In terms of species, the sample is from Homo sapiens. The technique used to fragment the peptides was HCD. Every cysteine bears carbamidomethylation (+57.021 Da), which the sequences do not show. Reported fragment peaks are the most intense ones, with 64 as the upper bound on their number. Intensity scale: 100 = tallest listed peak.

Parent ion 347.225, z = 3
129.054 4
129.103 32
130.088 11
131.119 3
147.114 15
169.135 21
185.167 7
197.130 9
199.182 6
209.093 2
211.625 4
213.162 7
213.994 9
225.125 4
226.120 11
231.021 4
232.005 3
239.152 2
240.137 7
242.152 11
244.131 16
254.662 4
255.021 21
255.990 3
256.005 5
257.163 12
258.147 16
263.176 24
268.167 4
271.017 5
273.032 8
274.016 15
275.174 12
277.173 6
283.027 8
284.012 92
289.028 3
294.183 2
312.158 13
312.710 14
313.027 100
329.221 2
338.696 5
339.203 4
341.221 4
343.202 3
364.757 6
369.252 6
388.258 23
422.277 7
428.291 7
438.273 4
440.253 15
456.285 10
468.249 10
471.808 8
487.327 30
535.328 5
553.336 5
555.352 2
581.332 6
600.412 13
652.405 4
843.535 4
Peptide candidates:
* PVDKIVLQK (high)
Molecular formula: C48H86N12O13 | Cleavages seen: 8 of 8 | Precursor neutral mass: 1038.653 Da | Stretches of unproven order: none
What each peak is:
129.103,y1-H2O
487.327,y4
388.258,y3
169.135,a2
258.147,y2-NH3
147.114,y1
440.253,b4
312.158,b3
600.412,y5
257.163,y2-H2O
275.174,y2
130.088,y1-NH3
456.285,VDKI internal
197.130,b2
471.808,y8++
364.757,y6++
277.173,b5++
535.328,b5-H2O
553.336,b5
341.221,prec-H2O+++
652.405,b6
268.167,b5-H2O++
438.273,b8-H2O++
843.535,y7
211.625,b4-H2O++
343.202,VDK internal